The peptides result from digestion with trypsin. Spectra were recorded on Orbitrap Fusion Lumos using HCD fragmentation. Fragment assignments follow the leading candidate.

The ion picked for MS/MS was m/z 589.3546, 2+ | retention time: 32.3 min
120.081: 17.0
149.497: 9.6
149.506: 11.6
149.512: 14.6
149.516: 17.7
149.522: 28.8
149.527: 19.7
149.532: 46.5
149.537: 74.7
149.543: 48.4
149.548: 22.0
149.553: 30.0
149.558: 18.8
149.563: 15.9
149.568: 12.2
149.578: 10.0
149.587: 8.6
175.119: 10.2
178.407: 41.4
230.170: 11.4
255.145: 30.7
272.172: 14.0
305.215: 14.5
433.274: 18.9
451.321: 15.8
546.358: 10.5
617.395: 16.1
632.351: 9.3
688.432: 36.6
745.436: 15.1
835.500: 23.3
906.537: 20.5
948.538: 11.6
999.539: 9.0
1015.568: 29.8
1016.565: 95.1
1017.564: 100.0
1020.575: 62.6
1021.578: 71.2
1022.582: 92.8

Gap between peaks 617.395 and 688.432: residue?
A residue mass of 71.037, that of alanine (A), matches the observed gap of 71.037.

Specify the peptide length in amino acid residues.
8 residues long.

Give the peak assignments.
175.119 is y1; 272.172 is y2; 632.351 is y6; 745.436 is y7; 433.274 is b1; 546.358 is b2; 617.395 is b3; 688.432 is b4; 835.500 is b5; 906.537 is b6; 255.145 is y2-NH3; 120.081 is Imm-F; 305.215 is tag ion

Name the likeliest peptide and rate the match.
[TMTpro]-QLAAFAPR - near certain

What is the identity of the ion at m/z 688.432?
The annotation at m/z 688.432 is b4, which stands for the first 4 residues (QLAA), charge 1+.